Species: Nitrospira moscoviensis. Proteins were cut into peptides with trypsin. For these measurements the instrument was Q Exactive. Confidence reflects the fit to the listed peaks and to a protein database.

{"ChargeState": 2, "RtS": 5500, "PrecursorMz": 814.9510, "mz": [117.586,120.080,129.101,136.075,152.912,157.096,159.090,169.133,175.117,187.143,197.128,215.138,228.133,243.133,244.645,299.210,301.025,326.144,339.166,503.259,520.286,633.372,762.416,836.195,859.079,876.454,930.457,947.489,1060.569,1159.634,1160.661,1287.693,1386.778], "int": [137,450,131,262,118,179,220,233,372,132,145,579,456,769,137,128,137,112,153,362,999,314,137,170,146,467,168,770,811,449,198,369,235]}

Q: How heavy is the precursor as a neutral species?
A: 1627.887 Da [(m/z − 1.00728) × 2].

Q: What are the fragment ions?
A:
y1: 175.117
y4: 520.286
y5: 633.372
y6: 762.416
y7: 876.454
y8: 947.489
y9: 1060.569
y10: 1159.634
y12: 1287.693
y13: 1386.778
b2: 243.133
y4-NH3: 503.259
y8-NH3: 930.457
a2: 215.138
VG-CO internal: 129.101
VG internal: 157.096
VGA internal: 228.133
imm. F: 120.080

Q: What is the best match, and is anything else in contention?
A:
* LEVGAVLANEIPTFR - firm

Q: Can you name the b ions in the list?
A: b2.